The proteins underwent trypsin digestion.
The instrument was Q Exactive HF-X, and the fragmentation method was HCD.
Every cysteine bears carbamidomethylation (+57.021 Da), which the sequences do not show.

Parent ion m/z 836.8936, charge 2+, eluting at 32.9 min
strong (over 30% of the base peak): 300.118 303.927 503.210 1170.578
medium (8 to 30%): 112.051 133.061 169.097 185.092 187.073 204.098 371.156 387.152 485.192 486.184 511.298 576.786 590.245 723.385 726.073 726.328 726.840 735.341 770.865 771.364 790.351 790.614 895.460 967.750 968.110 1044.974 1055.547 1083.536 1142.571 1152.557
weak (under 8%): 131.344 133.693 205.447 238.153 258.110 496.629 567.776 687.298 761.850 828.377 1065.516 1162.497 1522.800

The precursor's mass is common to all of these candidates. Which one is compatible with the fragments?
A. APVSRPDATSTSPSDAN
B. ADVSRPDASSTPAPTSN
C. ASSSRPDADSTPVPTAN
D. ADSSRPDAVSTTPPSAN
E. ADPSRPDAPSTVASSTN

Chosen: A (APVSRPDATSTSPSDAN). The counts of b and y ions that match are 13 for A, 3 for B, 4 for C, 5 for D and 4 for E.

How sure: 99%
Assigned peaks: 133.061 [y(1)], 169.097 [b(2)], 185.092 [internal SP], 187.073 [y(2)-NH3], 204.098 [y(2)], 300.118 [internal PSD], 371.156 [internal PSDA], 387.152 [internal SPSD], 485.192 [y(5)-H2O], 486.184 [y(5)-NH3], 503.210 [y(5)], 511.298 [b(5)], 576.786 [b(12)-H2O^2], 590.245 [y(6)], 723.385 [b(7)], 726.328 [b(15)-H2O^2], 726.840 [b(15)-NH3^2], 735.341 [b(15)^2], 761.850 [b(16)-H2O^2], 770.865 [b(16)^2], 771.364 [b(16)^2 isotope], 828.377 [precursor-NH3^2], 895.460 [b(9)], 1055.547 [a(11)], 1065.516 [b(11)-H2O], 1083.536 [b(11)], 1152.557 [b(12)-H2O], 1162.497 [y(12)], 1170.578 [b(12)]